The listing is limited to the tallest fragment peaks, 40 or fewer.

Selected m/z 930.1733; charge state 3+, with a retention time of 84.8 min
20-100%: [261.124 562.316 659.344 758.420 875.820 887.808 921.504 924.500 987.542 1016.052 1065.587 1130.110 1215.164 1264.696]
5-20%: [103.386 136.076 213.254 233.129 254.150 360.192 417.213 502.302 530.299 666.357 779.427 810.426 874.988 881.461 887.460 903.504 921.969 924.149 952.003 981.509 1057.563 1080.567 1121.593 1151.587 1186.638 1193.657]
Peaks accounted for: 136.08 (imm Y) | 233.13 (a2) | 254.15 (int(PVG)) | 261.12 (b2) | 360.19 (b3) | 417.21 (b4) | 502.30 (a5) | 530.30 (b5) | 562.32 (y4) | 659.34 (b6) | 758.42 (b7) | 874.99 (y15++) | 875.82 (y24+++) | 903.50 (y7) | 924.50 (precursor-NH3+++) | 987.54 (y17++) | 1016.05 (y18++) | 1065.59 (y19++) | 1121.59 (y20-NH3++) | 1130.11 (y20++) | 1186.64 (y21++) | 1215.16 (y22++) | 1264.70 (y23++)
Candidate: YPVGIEVGPQPHGVLRADILDQMRK, probability 90%
Mods: none
Precursor error: +4.5 ppm
Cleavages seen: 11 of 24
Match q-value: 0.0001
Organism: Mus musculus
Observed mass: 2787.498 Da

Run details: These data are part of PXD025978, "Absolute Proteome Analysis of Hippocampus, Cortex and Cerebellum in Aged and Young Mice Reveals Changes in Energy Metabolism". The sample originates from Mus musculus. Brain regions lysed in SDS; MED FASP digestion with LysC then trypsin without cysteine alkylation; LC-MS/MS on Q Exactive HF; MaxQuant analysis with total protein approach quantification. Cleaved with trypsin. Instrument used: Q Exactive HF. Fragmentation used: HCD.